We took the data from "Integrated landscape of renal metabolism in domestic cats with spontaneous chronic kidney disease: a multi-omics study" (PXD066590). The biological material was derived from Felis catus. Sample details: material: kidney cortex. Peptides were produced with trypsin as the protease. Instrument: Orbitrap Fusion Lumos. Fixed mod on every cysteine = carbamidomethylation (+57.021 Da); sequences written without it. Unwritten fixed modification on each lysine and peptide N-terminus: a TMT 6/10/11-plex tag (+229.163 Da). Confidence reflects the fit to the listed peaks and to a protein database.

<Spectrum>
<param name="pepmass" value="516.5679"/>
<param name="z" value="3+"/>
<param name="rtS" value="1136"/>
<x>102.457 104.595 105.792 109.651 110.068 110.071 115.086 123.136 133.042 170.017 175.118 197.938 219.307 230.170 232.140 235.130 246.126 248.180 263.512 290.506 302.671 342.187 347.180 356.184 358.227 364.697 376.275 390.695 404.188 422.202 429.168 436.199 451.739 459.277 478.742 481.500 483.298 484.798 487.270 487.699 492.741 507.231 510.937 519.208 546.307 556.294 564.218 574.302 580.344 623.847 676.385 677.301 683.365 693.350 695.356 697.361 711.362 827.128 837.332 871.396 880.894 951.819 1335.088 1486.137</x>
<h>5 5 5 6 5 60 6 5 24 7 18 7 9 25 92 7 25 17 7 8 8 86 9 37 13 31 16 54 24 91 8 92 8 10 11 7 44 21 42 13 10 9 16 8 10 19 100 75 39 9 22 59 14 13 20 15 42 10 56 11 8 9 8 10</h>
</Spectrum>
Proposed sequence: QESHCICGN[Deamidated]GR [near certain]
Mods: deamidation on N9
Molecular formula: C57[13C]4H99N20[15N]O22S2
Precursor mass error: -0.1 ppm
Matched intensity: 56%
Backbone bonds with an ion: 9 of 10
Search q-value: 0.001
From protein: Alpha-2-macroglobulin (A2M, A0ABI7YCN6)
Order not fixed by the main ion series: G8-N9
Fragment annotation: Imm-H (110.071); Imm-C(cam) (133.042); y1 (175.118); tag ion (230.170); y2 (232.140); b4-H2O 2+ (347.180); b4 2+ (356.184); b1 (358.227); y4 (404.188); b5 2+ (436.199); a2 (459.277); b2 (487.270); y8 2+ (487.699); b6 2+ (492.741); a3 (546.307); b3-H2O (556.294); y5 (564.218); b3 (574.302); y6 (677.301); a4 (683.365); b4-H2O (693.350); b4 (711.362); y7 (837.332); b5 (871.396)